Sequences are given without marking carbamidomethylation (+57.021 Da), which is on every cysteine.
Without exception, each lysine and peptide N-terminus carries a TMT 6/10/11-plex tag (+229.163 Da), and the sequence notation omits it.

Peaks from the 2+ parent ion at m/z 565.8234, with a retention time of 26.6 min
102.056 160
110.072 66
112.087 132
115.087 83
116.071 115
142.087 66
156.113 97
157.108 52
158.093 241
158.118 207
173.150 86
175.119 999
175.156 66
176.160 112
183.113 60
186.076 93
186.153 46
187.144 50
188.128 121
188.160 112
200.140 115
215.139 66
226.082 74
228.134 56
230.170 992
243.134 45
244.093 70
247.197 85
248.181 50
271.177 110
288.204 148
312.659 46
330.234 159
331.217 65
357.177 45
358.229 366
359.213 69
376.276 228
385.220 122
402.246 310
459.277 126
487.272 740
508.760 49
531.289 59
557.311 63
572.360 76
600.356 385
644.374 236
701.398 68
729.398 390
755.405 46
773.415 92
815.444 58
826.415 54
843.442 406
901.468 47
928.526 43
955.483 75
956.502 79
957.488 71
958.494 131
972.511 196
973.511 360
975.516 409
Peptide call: QELENIR (confidence 50%); else QELENLR (confidence 50%)
The sequence fits with Ile and with Leu.
Precursor neutral mass: 1129.632 Da
Ion assignments, taking the likeliest candidate:
imm(E): 102.056
imm(R-NH3): 112.087
y(1)-H2O: 157.108
y(1)-NH3: 158.093
y(1): 175.119
internal-NI-CO: 200.140
internal-EL-CO: 215.139
internal-EN-H2O: 226.082
internal-NI: 228.134
tag ion: 230.170
internal-EL: 243.134
internal-EN: 244.093
y(2)-NH3: 271.177
y(2): 288.204
a(1): 330.234
internal-LEN: 357.177
b(1): 358.229
y(3)-NH3: 385.220
y(3): 402.246
a(2): 459.277
b(2): 487.272
y(4): 531.289
p-NH3²⁺: 557.311
a(3): 572.360
b(3): 600.356
y(5): 644.374
b(4): 729.398
y(6)-H2O: 755.405
y(6): 773.415
a(5): 815.444
b(5)-NH3: 826.415
b(5): 843.442

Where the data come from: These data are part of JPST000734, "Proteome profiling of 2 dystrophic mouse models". Sampled organism(s): Mus musculus. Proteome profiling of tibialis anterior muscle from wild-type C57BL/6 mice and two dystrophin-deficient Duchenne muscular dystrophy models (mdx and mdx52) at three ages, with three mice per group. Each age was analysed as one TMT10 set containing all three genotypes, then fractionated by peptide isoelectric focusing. Proteolytic enzyme: trypsin. Fragmentation: HCD; instrument: Q Exactive.